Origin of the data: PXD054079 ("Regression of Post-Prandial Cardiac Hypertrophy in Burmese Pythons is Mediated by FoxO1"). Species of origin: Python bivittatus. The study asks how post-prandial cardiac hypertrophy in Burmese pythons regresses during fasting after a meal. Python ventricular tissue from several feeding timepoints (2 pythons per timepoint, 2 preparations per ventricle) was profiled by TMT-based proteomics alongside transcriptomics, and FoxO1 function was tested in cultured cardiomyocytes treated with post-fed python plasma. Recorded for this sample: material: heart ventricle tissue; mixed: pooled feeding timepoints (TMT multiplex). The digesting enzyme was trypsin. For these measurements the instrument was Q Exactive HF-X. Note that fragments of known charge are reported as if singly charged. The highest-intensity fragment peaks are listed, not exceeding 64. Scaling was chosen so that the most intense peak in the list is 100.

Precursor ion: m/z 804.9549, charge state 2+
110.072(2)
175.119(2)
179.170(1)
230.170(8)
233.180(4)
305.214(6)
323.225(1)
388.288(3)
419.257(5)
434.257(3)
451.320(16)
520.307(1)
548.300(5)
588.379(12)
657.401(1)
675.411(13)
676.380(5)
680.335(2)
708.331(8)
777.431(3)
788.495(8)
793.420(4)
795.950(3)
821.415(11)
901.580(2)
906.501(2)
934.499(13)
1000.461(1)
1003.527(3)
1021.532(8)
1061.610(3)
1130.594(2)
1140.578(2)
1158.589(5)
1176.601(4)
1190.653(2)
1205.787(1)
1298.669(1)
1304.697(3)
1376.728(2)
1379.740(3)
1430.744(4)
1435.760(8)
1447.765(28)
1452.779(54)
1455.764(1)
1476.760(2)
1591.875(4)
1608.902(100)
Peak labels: y1 = 451.32, y2 = 588.38, y3 = 675.41, y4 = 788.50, y5 = 901.58, y6 = 1061.61, y7 = 1190.65, b1 = 419.26, b2 = 548.30, b3 = 708.33, b4 = 821.42, b5 = 934.50, b6 = 1021.53, b7 = 1158.59, y3-H2O = 657.40, b6-H2O = 1003.53, b7-H2O = 1140.58, a2 = 520.31, a3 = 680.34, a4 = 793.42, a5 = 906.50, a7 = 1130.59, precursor-H2O^2+ = 795.95, precursor = 1608.90, H immonium = 110.07, intact tag = 305.21
Sequences that fit:
* (+304.21)-NEC(+57.02)ILSHK(+304.21) (0.99)
Mods: a TMTpro tag on the N-terminus, carbamidomethylation on C3 and a TMTpro tag on K8
Calculated monoisotopic mass: 1607.8951 Da
Matched intensity: 62%
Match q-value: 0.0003
Order not shown by the fragments: none